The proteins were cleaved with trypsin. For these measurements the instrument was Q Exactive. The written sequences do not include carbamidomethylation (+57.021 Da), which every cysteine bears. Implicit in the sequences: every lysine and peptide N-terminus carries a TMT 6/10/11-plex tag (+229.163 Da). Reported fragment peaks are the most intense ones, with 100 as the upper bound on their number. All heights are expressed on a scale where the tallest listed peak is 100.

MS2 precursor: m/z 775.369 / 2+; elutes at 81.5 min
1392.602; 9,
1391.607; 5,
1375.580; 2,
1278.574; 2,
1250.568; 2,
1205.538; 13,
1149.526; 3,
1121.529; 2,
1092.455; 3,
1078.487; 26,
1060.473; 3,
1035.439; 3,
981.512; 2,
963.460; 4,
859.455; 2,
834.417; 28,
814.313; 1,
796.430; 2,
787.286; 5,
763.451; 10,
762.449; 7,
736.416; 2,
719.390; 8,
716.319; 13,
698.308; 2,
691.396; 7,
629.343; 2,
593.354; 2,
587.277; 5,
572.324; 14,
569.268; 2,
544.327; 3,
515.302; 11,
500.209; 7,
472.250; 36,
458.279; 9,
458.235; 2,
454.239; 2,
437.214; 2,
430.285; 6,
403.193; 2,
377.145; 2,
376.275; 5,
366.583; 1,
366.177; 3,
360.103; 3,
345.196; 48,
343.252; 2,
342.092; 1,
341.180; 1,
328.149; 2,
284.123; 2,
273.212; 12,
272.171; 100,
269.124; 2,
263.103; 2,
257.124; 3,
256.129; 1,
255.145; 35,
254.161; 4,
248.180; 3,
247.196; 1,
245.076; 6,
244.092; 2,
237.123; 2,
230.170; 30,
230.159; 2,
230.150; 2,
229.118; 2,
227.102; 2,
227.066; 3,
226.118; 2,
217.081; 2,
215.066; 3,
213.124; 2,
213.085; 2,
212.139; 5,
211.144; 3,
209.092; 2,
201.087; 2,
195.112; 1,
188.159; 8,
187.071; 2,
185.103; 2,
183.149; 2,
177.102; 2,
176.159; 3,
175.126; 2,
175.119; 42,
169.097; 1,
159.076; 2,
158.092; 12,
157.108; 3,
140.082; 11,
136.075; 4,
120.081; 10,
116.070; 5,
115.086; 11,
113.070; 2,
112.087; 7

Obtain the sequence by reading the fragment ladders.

The neutral mass of the precursor (m/z 775.369, 2+) is 1548.723 Da.

y ladder as read from the C-terminus, with water plus a proton (19.018) as the base:
y1 175.119: +156.101 = R
y2 272.171: +97.052 = P
y4 472.250: +200.079 = a gap that could be A + E
y5 587.277: +115.027 = D
y6 716.319: +129.042 = E
y ion 1035.439: +319.120 = a stretch of undetermined residues
y ion 1092.455: +57.016 = G
y ion 1205.538: +113.083 = L/I
Subtract the last y ion from the whole peptide (MH+): 344.19 = D with the terminal +229.16

Reading from the N-terminal end, the b series starts at a proton (1.007):
b1 345.196: +344.189 = D with the terminal +229.16
b2 458.279: +113.083 = L/I
b3 515.302: +57.023 = G
b4 572.324: +57.022 = G
b5 719.390: +147.066 = F
b6 834.417: +115.027 = D
b7 963.460: +129.043 = E
b8 1078.487: +115.027 = D
b9 1149.526: +71.039 = A
b10 1278.574: +129.048 = E
From: last b ion; to: whole peptide (MH+ - H2O); difference: 253.15 = a gap that could be P + R

The sequence assigned to this spectrum is DLGGFDEDAEPR, and its computed mass is 1548.726 Da. The mass differences alone cannot distinguish L from I.

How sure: confident
Marked peaks: 175.119 = y1, 272.171 = y2, 472.250 = y4, 587.277 = y5, 716.319 = y6, 1035.439 = y9, 1092.455 = y10, 1205.538 = y11, 345.196 = b1, 458.279 = b2, 515.302 = b3, 572.324 = b4, 719.390 = b5, 834.417 = b6, 963.460 = b7, 1078.487 = b8, 1149.526 = b9, 1278.574 = b10, 157.108 = y1-H2O, 158.092 = y1-NH3, 254.161 = y2-H2O, 255.145 = y2-NH3, 454.239 = y4-H2O, 569.268 = y5-H2O, 698.308 = y6-H2O, 814.313 = y7-NH3, 1060.473 = b8-H2O, 430.285 = a2, 544.327 = a4, 691.396 = a5, 1121.529 = a9, 1250.568 = a10, 159.076 = int DA-CO, 187.071 = int DA, 201.087 = int AE, 209.092 = int EP-H2O, 217.081 = int DE-CO, 227.066 = int DE-H2O, 227.102 = int EP, 245.076 = int DE, 263.103 = int FD, 342.092 = int DED-H2O, 360.103 = int DED, 377.145 = int GGFD, 112.087 = imm. R-NH3, 120.081 = imm. F, 230.170 = whole tag